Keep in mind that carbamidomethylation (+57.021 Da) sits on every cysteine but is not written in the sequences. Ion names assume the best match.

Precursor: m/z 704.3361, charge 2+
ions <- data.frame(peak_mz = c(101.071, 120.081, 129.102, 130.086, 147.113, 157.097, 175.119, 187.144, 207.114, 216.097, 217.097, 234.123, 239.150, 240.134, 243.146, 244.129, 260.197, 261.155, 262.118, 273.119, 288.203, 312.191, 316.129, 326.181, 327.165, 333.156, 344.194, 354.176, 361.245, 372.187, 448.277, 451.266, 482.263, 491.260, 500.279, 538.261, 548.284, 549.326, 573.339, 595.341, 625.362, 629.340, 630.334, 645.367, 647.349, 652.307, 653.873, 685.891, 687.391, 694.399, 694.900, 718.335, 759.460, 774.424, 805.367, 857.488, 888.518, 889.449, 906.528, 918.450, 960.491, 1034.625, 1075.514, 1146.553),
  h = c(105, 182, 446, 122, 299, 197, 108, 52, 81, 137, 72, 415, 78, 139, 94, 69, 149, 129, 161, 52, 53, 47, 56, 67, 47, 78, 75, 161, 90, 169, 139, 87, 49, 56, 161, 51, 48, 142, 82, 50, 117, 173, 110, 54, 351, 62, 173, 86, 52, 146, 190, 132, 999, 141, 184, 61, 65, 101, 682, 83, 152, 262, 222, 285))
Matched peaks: 234.123: a2 | 1146.553: y10 | 1075.514: y9 | 120.081: imm F | 262.118: b2 | 960.491: y8 | 774.424: y6 | 175.119: y1 | 889.449: y7 | 451.266: y3 | 333.156: b3 | 316.129: b3-NH3 | 288.203: y2 | 687.391: y5 | 538.261: y9++
Top candidate: NFADADSHVYIR
P(correct): 99%
Theoretical neutral mass: 1406.6579 Da; Precursor mass error: -0.2 ppm; Explained intensity: 22%; Backbone bonds with an ion: 9 of 11; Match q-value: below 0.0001; Residues the ladder does not order: N1-F2, H8-V9
Apparently also in the isolation window: VGSQKFPLTSTLK (2+), giving 147.113: y1 | 157.097: b2 | 244.129: b3 | 260.197: y2 | 361.245: y3 | 372.187: b4 | 448.277: y4 | 500.279: b5 | 549.326: y5 | 647.349: b6 | 759.460: y7 | 857.488: b8 | 906.528: y8 | 1034.625: y9

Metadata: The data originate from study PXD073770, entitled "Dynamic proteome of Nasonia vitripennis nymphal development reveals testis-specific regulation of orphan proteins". The sample was obtained from Nasonia vitripennis. Protein digestion was performed with trypsin. Acquired on Q Exactive HF.